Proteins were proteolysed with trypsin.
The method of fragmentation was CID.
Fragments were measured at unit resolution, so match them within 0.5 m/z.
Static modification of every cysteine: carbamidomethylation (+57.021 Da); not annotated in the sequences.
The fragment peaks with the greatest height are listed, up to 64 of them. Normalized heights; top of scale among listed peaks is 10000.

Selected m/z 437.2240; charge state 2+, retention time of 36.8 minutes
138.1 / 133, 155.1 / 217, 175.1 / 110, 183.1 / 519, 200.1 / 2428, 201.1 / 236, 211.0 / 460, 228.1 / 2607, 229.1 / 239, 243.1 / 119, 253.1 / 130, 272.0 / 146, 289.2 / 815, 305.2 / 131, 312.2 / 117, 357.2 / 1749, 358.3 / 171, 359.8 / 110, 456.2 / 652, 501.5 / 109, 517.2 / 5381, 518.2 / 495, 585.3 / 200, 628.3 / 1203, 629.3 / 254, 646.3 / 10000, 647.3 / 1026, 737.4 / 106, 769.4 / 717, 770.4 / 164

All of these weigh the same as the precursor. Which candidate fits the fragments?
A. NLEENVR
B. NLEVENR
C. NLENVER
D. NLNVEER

It is B, NLEVENR.

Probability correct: 99%
Ion assignments: 175.1 = y1 | 289.2 = y2 | 517.2 = y4 | 646.3 = y5 | 228.1 = b2 | 357.2 = b3 | 456.2 = b4 | 585.3 = b5 | 628.3 = y5-H2O | 211.0 = b2-NH3 | 200.1 = a2 | 358.3 = b3 13C | 518.2 = y4 13C | 647.3 = y5 13C